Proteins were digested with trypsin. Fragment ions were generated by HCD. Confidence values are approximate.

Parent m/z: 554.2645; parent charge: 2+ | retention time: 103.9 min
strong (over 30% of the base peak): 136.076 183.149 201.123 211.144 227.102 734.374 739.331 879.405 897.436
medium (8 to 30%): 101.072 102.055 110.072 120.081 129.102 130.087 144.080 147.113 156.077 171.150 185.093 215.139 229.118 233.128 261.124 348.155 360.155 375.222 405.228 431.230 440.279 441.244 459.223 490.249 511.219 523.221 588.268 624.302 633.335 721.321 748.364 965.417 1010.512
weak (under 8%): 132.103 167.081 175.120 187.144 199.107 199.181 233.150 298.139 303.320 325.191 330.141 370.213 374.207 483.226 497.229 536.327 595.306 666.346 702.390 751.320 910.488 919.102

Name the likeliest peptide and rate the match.
DIMDIDVMR
Match confidence: 0.99
Alternatives: none found

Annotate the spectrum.
* 175.12 = y1
* 201.12 = a2
* 229.12 = b2
* 360.16 = b3
* 405.23 = y3
* 588.27 = b5
* 633.34 = y5
* 748.36 = y6
* 879.41 = y7

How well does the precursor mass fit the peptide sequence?
The mass error is +4.0 ppm, as the calculated m/z is 554.2623.

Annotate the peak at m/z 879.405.
You are looking at y7 at m/z 879.405, which corresponds to the last 7 residues (MDIDVMR), charge 1+.

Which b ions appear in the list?
b2, b3 and b5.